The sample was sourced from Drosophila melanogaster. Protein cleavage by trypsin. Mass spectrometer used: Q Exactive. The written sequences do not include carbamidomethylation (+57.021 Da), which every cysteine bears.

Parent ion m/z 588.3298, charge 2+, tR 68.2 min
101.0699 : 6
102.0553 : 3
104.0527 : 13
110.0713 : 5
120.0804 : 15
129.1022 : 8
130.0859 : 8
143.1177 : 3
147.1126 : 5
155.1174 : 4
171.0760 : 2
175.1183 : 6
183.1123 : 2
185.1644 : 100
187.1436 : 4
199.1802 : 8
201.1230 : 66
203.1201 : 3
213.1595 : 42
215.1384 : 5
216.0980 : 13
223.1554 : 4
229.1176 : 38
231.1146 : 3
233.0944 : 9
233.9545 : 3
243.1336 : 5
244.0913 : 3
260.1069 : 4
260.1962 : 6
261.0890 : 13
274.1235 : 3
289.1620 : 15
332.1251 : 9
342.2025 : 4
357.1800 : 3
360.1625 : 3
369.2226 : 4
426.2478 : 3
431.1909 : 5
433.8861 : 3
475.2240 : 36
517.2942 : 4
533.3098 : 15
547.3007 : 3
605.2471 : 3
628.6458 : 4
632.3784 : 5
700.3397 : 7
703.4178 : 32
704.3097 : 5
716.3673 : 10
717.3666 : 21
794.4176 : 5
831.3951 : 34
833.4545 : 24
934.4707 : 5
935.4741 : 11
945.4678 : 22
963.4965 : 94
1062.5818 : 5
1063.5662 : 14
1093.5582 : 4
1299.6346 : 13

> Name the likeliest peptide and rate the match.
IVMEAVCILK (99%)

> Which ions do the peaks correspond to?
102.0553	E immonium
104.0527	M immonium
129.1022	y1-H2O
130.0859	y1-NH3
147.1126	y1
185.1644	a2
213.1595	b2
260.1962	y2
332.1251	internal MEA
533.3098	y4
632.3784	y5
703.4178	y6
963.4965	y8
Apparently also in the isolation window: DLLDQIGEGGR (2+), giving y1 175.1183, b2 229.1176, y3 289.1620, b3 342.2025, y5 475.2240, y7 716.3673, y8 831.3951